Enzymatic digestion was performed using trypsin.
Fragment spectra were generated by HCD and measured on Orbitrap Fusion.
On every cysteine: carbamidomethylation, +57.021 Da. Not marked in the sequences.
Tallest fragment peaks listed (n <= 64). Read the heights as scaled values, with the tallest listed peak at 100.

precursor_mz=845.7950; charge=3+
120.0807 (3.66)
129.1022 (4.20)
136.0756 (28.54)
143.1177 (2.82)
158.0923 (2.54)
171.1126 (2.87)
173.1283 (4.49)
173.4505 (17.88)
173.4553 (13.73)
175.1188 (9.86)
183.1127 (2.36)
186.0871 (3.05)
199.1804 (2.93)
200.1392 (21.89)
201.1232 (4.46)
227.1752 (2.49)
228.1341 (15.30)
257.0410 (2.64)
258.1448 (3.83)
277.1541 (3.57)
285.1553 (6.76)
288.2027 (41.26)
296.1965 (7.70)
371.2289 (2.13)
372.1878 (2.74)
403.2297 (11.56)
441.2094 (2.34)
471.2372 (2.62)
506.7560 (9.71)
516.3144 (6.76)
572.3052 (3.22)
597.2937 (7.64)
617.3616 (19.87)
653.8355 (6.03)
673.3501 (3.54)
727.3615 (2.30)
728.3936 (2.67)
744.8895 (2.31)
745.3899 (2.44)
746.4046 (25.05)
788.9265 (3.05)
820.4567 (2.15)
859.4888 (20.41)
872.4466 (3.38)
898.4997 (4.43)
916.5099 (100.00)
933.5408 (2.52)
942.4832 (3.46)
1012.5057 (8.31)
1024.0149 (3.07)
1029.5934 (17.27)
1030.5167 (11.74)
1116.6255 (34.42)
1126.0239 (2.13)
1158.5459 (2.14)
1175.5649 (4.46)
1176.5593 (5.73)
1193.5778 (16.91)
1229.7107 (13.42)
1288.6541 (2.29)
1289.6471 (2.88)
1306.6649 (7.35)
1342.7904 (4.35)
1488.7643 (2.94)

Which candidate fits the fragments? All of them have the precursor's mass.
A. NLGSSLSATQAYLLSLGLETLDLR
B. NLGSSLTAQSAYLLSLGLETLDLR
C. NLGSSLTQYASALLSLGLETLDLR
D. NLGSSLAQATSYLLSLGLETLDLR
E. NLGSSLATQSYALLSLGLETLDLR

The answer is B. Looking at matched b and y ions, we get 19 for A, 21 for B, 19 for C, 19 for D and 19 for E.

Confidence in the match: 0.99
Peak annotations:
immonium Y	136.0756
internal-LG-CO	143.1177
y1-NH3	158.0923
internal-LG	171.1126
internal-SL-CO	173.1283
y1	175.1188
internal-SL-H2O	183.1127
internal-LL-CO	199.1804
a2	200.1392
internal-SL	201.1232
internal-LL	227.1752
b2	228.1341
internal-LGS	258.1448
internal-YL	277.1541
b3	285.1553
y2	288.2027
internal-LSLG	371.2289
b4	372.1878
y3	403.2297
b5-H2O	441.2094
y4	516.3144
b6	572.3052
y5	617.3616
b7	673.3501
b8-NH3	727.3615
y6-H2O	728.3936
y6	746.4046
y7	859.4888
b9	872.4466
y8-H2O	898.4997
y8	916.5099
b11-H2O	1012.5057
y9	1029.5934
b11	1030.5167
y10	1116.6255
b12-H2O	1175.5649
b12-NH3	1176.5593
b12	1193.5778
y11	1229.7107
b13-H2O	1288.6541
b13-NH3	1289.6471
b13	1306.6649
y12	1342.7904
b15-H2O	1488.7643